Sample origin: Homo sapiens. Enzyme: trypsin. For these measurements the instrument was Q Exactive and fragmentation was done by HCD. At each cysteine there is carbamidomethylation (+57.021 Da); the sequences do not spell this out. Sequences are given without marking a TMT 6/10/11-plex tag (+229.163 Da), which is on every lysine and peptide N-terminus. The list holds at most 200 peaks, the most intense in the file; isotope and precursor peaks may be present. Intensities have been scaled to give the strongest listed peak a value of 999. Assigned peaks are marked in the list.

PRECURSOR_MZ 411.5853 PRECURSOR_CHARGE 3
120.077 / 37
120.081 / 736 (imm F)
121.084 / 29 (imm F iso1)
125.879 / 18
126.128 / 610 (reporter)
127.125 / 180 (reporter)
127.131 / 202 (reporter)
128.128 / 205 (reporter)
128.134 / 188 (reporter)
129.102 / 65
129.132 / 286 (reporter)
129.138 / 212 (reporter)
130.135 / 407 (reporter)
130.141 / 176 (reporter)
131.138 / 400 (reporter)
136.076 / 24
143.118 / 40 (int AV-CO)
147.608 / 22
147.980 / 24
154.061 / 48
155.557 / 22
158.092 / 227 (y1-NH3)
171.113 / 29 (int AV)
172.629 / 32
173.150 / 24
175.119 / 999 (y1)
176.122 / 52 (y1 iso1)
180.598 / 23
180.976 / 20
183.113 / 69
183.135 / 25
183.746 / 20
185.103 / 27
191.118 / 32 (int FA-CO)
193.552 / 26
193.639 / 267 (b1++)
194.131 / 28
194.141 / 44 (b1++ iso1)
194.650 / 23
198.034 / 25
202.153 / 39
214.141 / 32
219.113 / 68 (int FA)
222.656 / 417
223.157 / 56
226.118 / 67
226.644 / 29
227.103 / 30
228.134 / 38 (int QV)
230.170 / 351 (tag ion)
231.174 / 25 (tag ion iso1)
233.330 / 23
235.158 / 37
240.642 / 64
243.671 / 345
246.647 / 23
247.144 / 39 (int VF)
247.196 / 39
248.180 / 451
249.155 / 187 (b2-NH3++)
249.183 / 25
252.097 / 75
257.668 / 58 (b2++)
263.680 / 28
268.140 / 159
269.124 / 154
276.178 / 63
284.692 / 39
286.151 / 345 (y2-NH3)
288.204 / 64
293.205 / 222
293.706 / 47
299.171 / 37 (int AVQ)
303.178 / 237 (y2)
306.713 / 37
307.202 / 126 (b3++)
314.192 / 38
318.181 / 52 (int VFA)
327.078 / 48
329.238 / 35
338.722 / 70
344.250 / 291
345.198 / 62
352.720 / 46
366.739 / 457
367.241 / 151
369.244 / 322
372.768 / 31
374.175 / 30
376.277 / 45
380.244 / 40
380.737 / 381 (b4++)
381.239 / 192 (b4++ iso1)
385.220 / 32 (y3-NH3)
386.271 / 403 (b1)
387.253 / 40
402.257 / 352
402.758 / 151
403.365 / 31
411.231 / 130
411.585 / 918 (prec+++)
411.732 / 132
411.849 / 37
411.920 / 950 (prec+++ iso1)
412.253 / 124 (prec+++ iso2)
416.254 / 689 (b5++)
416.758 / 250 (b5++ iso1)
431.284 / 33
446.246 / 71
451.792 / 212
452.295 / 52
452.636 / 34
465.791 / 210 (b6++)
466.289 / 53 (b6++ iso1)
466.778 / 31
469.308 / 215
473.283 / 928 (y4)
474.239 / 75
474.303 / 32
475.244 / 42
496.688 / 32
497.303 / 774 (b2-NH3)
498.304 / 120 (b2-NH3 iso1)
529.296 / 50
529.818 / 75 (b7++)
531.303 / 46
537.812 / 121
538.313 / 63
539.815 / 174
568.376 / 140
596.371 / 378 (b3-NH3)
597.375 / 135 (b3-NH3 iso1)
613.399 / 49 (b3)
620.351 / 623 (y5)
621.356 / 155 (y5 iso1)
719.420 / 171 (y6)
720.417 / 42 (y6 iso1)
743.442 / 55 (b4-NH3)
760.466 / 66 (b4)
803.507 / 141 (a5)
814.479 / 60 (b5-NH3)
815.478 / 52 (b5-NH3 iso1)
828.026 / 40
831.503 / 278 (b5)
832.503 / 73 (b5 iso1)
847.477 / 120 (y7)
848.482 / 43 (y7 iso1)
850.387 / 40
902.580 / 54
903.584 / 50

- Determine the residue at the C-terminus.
  Arginine, i.e. R.

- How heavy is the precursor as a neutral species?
  Subtract 1.00728 from the m/z and multiply the result by 3: 1231.734 Da.

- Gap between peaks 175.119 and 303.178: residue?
  A residue mass of 128.059, that of glutamine (Q), matches the observed gap of 128.059.

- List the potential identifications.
  RQVFAVQR
Posterior probability: 99%
Also possible: nothing close